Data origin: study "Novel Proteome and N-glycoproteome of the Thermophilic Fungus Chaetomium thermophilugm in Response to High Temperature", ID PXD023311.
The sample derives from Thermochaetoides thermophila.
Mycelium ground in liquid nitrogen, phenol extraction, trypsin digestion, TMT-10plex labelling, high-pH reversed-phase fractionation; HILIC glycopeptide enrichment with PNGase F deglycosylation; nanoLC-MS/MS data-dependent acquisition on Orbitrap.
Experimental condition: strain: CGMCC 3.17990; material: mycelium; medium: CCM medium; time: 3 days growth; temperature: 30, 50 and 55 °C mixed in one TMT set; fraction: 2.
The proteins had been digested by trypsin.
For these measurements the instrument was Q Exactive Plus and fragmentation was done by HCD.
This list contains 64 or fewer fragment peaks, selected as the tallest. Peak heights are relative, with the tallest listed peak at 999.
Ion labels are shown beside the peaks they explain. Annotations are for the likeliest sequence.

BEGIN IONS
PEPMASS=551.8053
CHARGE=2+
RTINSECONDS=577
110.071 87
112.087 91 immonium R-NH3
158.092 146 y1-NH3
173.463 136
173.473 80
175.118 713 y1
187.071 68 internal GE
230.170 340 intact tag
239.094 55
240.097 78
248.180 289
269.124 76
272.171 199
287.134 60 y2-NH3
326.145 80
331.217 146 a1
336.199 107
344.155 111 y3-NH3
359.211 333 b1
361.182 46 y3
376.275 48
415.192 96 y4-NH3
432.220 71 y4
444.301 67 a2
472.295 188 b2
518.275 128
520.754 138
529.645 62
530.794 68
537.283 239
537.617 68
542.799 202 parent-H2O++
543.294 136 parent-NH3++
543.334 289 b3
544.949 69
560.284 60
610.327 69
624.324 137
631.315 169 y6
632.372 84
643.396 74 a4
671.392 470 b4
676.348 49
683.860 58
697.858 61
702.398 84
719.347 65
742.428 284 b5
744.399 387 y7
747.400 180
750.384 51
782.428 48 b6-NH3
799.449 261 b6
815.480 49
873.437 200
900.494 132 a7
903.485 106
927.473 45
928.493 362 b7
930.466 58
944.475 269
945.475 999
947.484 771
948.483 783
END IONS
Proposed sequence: (tmt)-ELAQAGER
Est. probability: 0.99
Modifications: a TMT 6/10/11-plex tag on the N-terminus | Molecular formula: C43[13C]4H80N13[15N]O16 | Precursor error: -1.9 ppm | Explained intensity: 46% | Protein's organism: Chaetomium thermophilum | Neutral mass: 1101.596 Da